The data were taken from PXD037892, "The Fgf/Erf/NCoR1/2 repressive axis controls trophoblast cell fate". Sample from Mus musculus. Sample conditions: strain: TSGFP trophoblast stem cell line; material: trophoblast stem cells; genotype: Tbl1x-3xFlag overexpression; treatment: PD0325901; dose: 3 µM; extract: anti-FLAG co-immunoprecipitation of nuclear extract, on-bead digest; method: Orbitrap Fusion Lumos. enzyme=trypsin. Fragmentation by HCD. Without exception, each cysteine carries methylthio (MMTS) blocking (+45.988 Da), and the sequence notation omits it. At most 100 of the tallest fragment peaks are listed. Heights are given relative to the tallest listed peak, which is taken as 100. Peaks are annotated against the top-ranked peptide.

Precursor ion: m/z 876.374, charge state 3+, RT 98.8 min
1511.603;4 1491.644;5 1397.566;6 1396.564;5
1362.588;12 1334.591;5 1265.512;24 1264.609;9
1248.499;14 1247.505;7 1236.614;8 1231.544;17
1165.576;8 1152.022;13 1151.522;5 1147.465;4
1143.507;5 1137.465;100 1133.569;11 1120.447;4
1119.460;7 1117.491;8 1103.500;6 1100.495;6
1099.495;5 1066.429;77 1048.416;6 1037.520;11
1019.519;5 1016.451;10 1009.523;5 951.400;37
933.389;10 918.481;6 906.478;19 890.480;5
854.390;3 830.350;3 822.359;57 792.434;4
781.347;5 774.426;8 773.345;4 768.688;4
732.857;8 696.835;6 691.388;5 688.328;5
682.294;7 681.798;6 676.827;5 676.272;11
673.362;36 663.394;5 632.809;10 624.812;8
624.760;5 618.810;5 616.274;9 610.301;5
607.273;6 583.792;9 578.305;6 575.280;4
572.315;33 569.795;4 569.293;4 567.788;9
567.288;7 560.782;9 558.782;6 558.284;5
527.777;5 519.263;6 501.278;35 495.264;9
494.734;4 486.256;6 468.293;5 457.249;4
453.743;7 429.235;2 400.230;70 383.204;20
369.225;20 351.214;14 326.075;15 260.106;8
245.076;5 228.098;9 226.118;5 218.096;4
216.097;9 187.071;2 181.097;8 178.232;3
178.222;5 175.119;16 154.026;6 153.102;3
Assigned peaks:
  175.12 y1
  400.23 y3
  501.28 y4
  572.32 y5
  673.36 y6
  822.36 y7
  951.40 y8
  1066.43 y9
  1137.47 y10
  1396.56 y12
  1151.52 y21++
  326.08 b3
  830.35 b8
  1016.45 b10
  1231.54 b12
  616.27 b12++
  1362.59 b13
  681.80 b13++
  781.35 b15++
  383.20 y3-NH3
  933.39 y8-H2O
  1048.42 y9-H2O
  1119.46 y10-H2O
  1120.45 y10-NH3
  1247.51 y11-H2O
  1248.50 y11-NH3
  228.10 b3-H3PO4
  578.31 b6-H3PO4
  918.48 b10-H3PO4
  1019.52 b11-H3PO4
  1099.50 b11-H2O
  1133.57 b12-H3PO4
  567.29 b12-H3PO4++
  607.27 b12-H2O++
  1264.61 b13-H3PO4
  632.81 b13-H3PO4++
  696.84 b14-H3PO4++
  854.39 b17-H3PO4++
  1334.59 a13
  187.07 internal AD
  216.10 internal TN
  226.12 internal PQ
  245.08 internal DE
  260.11 internal MQ
  351.21 internal PPR
  495.26 internal PRPGS
  567.79 b12-H3PO4++ isotope
  682.29 b13++ isotope
  1100.50 b11-H2O isotope
  1397.57 y12 isotope
Call: SGT[+79.9663]PPRPGSVTNMQADECTATPQR (0.80); else S[+79.9663]GTPPRPGSVTNMQADECTATPQR (0.15)
The site of the modification is ambiguous.
Taxon: Mus musculus
Neutral mass: 2626.100 Da